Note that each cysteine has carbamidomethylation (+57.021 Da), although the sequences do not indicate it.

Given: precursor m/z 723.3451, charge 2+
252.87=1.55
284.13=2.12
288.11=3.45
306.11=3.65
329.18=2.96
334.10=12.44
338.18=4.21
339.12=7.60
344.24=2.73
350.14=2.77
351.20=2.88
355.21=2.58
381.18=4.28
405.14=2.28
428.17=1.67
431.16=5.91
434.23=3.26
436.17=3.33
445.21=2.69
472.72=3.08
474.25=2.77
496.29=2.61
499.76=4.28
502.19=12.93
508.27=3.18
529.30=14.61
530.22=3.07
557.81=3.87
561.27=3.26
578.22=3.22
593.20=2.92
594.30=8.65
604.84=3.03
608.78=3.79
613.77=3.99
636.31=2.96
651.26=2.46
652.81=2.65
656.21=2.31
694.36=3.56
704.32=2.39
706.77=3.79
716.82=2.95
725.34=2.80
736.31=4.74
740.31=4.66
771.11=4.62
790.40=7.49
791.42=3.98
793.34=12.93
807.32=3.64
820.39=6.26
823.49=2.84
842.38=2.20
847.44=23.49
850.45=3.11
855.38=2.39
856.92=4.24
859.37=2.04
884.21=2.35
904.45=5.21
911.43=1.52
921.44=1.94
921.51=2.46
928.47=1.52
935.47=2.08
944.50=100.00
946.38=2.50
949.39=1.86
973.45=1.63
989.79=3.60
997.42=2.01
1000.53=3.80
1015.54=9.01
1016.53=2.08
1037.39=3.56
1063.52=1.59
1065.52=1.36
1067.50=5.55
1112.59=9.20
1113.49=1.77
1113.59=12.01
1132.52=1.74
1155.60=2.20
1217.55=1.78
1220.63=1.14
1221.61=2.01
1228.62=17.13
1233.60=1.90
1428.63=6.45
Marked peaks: 338.18 is y2, 594.30 is y4, 847.44 is y7, 944.50 is y8, 1015.54 is y9, 508.27 is y9 2+, 1112.59 is y10, 334.10 is b2, 431.16 is b3, 502.19 is b4, 499.76 is y9-NH3 2+, 306.11 is a2, 284.13 is int DPA, 381.18 is int DPAP, 1113.59 is y10 iso1
Sequence: W[Dioxidation]DPAPGPVQQYR (90%)
Elemental formula: C65H92N18O20
Theoretical neutral mass: 1444.6735 Da
Precursor error: +1.5 ppm
Bond coverage: 6 of 11
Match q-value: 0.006
Species: Mus musculus
Observed mass: 1444.676 Da
Order not shown by the fragments: W1-D2, G6-V8, Y11-R12

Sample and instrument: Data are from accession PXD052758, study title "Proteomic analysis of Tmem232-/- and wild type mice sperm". The sample material stems from Mus musculus. Conditions of this sample: material: sperm from caudal epididymis; time: 8 weeks old; multiplexed genotypes: Tmem232 knockout and wild type. The digest was prepared with trypsin. Instrument used: timsTOF Pro. The software merged each recognised isotope cluster into one peak at charge 1.